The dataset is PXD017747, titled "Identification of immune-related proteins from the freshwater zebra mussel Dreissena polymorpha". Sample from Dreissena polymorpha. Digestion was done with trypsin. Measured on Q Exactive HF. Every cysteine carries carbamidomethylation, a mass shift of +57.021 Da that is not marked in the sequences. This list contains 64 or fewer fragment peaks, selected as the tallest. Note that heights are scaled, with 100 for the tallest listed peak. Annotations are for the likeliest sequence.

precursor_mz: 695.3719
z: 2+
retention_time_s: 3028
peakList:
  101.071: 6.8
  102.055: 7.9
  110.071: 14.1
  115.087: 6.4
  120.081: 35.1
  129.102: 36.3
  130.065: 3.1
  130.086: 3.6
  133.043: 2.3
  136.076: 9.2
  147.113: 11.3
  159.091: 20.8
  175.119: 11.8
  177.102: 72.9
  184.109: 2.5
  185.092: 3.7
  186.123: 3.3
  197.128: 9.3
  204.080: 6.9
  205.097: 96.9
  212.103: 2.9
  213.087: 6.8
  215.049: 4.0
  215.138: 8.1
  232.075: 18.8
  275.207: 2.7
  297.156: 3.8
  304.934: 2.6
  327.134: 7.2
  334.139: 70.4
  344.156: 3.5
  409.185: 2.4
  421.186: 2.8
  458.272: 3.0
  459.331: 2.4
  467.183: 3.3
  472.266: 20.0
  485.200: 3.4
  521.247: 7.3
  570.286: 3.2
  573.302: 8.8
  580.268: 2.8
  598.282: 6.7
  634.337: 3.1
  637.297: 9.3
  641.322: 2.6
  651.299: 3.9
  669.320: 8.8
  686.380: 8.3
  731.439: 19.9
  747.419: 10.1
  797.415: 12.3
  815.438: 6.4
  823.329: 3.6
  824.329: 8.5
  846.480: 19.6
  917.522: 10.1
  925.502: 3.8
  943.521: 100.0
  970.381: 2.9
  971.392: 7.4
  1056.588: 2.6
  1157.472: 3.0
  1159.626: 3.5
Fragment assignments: 147.113 (y1 +K), 275.207 (y2 +K), 459.331 (y4 +LA), 731.439 (y8), 846.480 (y9 +D), 943.521 (y10 +P), 472.266 (y10++), 1056.588 (y11 +I), 205.097 (b2 +GF), 334.139 (b3 +E), 129.102 (y1-H2O), 130.086 (y1-NH3), 925.502 (y10-H2O), 177.102 (a2), 686.380 (prec-H2O++), 185.092 (internal-PD-CO), 213.087 (internal-PD), 485.200 (internal-PDGGSA), 102.055 (Imm-E), 120.081 (Imm-F)
Proposed peptide: GFEIPDGGSALAKK - 0.99
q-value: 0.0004
Protein match: C1q domain-containing protein (DPMN_163973, A0A9D4EUZ5)
Location: 33-46
Taxon: Dreissena polymorpha